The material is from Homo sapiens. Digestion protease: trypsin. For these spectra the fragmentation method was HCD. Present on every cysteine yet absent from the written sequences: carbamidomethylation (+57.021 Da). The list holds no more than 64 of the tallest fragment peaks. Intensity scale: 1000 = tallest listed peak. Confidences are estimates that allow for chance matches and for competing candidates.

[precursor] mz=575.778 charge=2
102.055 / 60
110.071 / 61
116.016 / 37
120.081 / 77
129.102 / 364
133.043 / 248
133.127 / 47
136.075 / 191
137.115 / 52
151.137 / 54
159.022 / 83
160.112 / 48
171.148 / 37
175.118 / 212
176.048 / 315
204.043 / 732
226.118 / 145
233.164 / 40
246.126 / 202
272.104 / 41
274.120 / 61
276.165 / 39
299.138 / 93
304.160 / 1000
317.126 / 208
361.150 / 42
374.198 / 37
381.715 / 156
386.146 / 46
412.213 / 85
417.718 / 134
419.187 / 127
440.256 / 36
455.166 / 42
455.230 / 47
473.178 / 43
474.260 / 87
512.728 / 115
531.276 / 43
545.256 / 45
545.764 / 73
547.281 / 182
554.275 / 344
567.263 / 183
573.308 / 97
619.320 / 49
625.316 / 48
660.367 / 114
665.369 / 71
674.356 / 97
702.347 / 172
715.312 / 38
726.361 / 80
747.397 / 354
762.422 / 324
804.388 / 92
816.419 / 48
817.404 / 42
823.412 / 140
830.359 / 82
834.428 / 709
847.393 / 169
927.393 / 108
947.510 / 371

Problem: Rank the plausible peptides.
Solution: (carb)-CLSSLKDER - very strong, 99%

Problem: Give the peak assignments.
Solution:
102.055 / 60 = immonium E
110.071 / 61 = unknown
116.016 / 37 = unknown
120.081 / 77 = unknown
129.102 / 364 = unknown
133.043 / 248 = immonium C(cam)
133.127 / 47 = unknown
136.075 / 191 = unknown
137.115 / 52 = unknown
151.137 / 54 = unknown
159.022 / 83 = unknown
160.112 / 48 = unknown
171.148 / 37 = unknown
175.118 / 212 = y1+
176.048 / 315 = a1+
204.043 / 732 = b1+
226.118 / 145 = unknown
233.164 / 40 = unknown
246.126 / 202 = unknown
272.104 / 41 = unknown
274.120 / 61 = unknown
276.165 / 39 = unknown
299.138 / 93 = unknown
304.160 / 1000 = y2+
317.126 / 208 = b2+
361.150 / 42 = unknown
374.198 / 37 = y6++
381.715 / 156 = unknown
386.146 / 46 = b3-H2O+
412.213 / 85 = unknown
417.718 / 134 = y7++
419.187 / 127 = y3+
440.256 / 36 = unknown
455.166 / 42 = unknown
455.230 / 47 = unknown
473.178 / 43 = b4-H2O+
474.260 / 87 = y8++
512.728 / 115 = unknown
531.276 / 43 = unknown
545.256 / 45 = unknown
545.764 / 73 = unknown
547.281 / 182 = y4+
554.275 / 344 = unknown
567.263 / 183 = precursor-NH3++
573.308 / 97 = unknown
619.320 / 49 = unknown
625.316 / 48 = unknown
660.367 / 114 = y5+
665.369 / 71 = unknown
674.356 / 97 = unknown
702.347 / 172 = unknown
715.312 / 38 = unknown
726.361 / 80 = unknown
747.397 / 354 = y6+
762.422 / 324 = unknown
804.388 / 92 = unknown
816.419 / 48 = y7-H2O+
817.404 / 42 = y7-NH3+
823.412 / 140 = unknown
830.359 / 82 = unknown
834.428 / 709 = y7+
847.393 / 169 = b7+
927.393 / 108 = unknown
947.510 / 371 = y8+

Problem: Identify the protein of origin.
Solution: 6-phosphogluconate dehydrogenase, decarboxylating (PGD, P52209), residues 289 to 297.